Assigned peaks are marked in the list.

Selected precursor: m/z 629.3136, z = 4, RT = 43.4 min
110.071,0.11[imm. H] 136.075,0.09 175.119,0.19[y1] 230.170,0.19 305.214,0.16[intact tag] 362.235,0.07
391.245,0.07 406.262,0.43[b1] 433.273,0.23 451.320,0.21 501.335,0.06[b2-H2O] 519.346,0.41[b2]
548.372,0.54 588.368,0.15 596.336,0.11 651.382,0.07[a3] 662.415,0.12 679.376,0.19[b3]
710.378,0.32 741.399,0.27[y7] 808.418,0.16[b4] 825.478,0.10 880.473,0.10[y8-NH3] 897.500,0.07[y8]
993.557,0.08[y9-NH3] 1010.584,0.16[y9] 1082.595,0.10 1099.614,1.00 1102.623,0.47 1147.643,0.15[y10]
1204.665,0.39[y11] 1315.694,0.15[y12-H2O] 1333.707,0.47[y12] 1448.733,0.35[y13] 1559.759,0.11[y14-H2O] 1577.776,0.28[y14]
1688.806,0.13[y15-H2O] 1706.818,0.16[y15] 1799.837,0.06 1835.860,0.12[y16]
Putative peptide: (tmtpro)-TLC(cam)EEEDEGHIRPQQAAAR
Confidence in the match: firm
Molecular formula: C97[13C]7H169N31[15N]2O37S; Calculated monoisotopic mass: 2513.2253 Da; Explained intensity: 55%; Protein: EH domain-binding protein 1-like protein 1 (Ehbp1l1, Q99MS7); Position in protein: 219-237; Neutral mass: 2513.225 Da; Order not fixed by the main ion series: P13-A18

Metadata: This sample is of Mus musculus origin. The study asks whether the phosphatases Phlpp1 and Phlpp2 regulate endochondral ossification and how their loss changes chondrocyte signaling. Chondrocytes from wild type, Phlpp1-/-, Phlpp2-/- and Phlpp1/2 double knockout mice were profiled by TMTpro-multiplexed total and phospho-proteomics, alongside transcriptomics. Sample conditions: material: chondrocytes; extract: total protein (unenriched); fraction: 09. Cleavage enzyme: trypsin. Measured on Orbitrap Fusion Lumos.